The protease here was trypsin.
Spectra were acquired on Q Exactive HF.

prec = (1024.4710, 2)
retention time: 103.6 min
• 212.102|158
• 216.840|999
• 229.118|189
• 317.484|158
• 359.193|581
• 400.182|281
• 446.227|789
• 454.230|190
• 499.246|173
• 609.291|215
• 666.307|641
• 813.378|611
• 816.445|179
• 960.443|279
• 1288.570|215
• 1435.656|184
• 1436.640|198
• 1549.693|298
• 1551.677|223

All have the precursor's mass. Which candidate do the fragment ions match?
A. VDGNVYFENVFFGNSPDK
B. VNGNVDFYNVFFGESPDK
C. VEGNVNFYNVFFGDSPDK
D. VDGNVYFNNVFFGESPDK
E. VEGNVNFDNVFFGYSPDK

E, sequence VEGNVNFDNVFFGYSPDK.

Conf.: near certain
What each peak is:
mz,ion
359.193,y3
446.227,y4
609.291,y5
666.307,y6
813.378,y7
960.443,y8
1288.570,y11
1435.656,y12
1549.693,y13
229.118,b2
400.182,b4
499.246,b5